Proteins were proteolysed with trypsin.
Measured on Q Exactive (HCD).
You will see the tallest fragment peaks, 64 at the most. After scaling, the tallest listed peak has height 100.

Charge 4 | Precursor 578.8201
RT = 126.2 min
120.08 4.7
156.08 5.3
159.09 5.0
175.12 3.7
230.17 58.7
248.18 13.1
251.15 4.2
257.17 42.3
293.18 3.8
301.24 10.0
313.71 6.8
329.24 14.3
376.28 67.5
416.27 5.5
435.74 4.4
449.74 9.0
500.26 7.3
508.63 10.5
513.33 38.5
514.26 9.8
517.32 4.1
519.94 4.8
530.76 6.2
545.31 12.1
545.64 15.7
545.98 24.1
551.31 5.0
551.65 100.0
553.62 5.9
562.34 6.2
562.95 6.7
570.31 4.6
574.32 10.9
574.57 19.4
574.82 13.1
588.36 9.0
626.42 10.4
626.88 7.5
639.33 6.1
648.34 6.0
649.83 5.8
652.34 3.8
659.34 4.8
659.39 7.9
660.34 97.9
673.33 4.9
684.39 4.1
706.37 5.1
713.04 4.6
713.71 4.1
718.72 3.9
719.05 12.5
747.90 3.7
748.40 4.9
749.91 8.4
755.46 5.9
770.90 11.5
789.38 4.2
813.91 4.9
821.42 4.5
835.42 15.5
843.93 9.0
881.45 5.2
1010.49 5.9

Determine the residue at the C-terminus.
Residue: lysine (K).

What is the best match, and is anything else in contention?
(tmt)-VSEDERDRVLEELHK(tmt)
Est. probability: 0.99
Alternatives: none found

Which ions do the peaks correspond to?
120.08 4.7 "?"
156.08 5.3 "?"
159.09 5.0 "?"
175.12 3.7 "?"
230.17 58.7 "cleaved tag"
248.18 13.1 "?"
251.15 4.2 "LH internal"
257.17 42.3 "y2²⁺"
293.18 3.8 "?"
301.24 10.0 "a1"
313.71 6.8 "y3²⁺"
329.24 14.3 "b1"
376.28 67.5 "y1"
416.27 5.5 "b2"
435.74 4.4 "?"
449.74 9.0 "?"
500.26 7.3 "?"
508.63 10.5 "y10³⁺"
513.33 38.5 "y2"
514.26 9.8 "?"
517.32 4.1 "a3"
519.94 4.8 "b11³⁺"
530.76 6.2 "b7²⁺"
545.31 12.1 "b3"
545.64 15.7 "?"
545.98 24.1 "?"
551.31 5.0 "?"
551.65 100.0 "y11³⁺"
553.62 5.9 "?"
562.34 6.2 "?"
562.95 6.7 "b12³⁺"
570.31 4.6 "?"
574.32 10.9 "parent-H2O⁴⁺"
574.57 19.4 "parent-NH3⁴⁺"
574.82 13.1 "parent-NH3⁴⁺ M+1"
588.36 9.0 "?"
626.42 10.4 "y3"
626.88 7.5 "y8²⁺"
639.33 6.1 "?"
648.34 6.0 "?"
649.83 5.8 "b9-NH3²⁺"
652.34 3.8 "?"
659.34 4.8 "?"
659.39 7.9 "?"
660.34 97.9 "b4"
673.33 4.9 "?"
684.39 4.1 "y9²⁺"
706.37 5.1 "b10-NH3²⁺"
713.04 4.6 "?"
713.71 4.1 "?"
718.72 3.9 "?"
719.05 12.5 "?"
747.90 3.7 "?"
748.40 4.9 "?"
749.91 8.4 "?"
755.46 5.9 "y4"
770.90 11.5 "b11-NH3²⁺"
789.38 4.2 "b5"
813.91 4.9 "?"
821.42 4.5 "?"
835.42 15.5 "b12-NH3²⁺"
843.93 9.0 "b12²⁺"
881.45 5.2 "?"
1010.49 5.9 "?"